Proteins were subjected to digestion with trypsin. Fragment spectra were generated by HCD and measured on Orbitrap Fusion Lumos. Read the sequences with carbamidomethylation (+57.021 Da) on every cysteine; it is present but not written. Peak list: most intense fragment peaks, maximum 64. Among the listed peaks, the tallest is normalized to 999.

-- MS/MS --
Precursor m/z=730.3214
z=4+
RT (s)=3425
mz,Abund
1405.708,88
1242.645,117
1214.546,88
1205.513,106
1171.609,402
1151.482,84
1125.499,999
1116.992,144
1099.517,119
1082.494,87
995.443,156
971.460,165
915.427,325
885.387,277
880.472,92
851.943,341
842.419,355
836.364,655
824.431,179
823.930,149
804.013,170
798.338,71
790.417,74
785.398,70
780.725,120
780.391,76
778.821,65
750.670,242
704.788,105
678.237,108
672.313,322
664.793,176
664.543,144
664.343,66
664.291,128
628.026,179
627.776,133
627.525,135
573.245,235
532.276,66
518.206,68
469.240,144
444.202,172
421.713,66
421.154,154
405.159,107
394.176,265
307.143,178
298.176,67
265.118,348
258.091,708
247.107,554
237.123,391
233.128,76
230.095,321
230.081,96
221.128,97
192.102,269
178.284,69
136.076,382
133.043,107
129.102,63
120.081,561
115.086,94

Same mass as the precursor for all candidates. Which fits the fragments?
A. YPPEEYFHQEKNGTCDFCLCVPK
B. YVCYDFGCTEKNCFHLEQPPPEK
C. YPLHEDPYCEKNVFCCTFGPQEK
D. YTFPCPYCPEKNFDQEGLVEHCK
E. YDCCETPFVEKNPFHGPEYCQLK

D, which is YTFPCPYCPEKNFDQEGLVEHCK. How many b and y ions does each candidate match? 0 for A, 1 for B, 0 for C, 19 for D and 0 for E.

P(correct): 99%
Explained peaks: 1125.499 y18++, 258.091 int PC, 836.364 y20+++, 120.081 Imm-F, 247.107 b2-H2O, 237.123 a2, 136.076 Imm-Y, 842.419 y7, 265.118 b2, 915.427 y15++, 672.313 y5, 230.095 int PC-CO, 885.387 y21+++, 394.176 b3-H2O, 750.670 y18+++, 573.245 y4, 628.026 y20++++ iso2, 307.143 y2, 664.793 y21++++ iso2, 444.202 y3, 804.013 y19+++, 971.460 y8, 995.443 y16++, 421.154 int CPY, 469.240 int PEKN, 664.543 y21++++ iso1, 1116.992 y18-NH3++, 627.525 y20++++, 627.776 y20++++ iso1, 664.291 y21++++, 1099.517 y9, 678.237 int PCPYC, 405.159 int FPC, 133.043 Imm-C(cam), 1205.513 y19++, 1214.546 y10, 1082.494 y9-NH3, 785.398 y6, 518.206 int PCPY, 421.713 y7++, 129.102 y1-H2O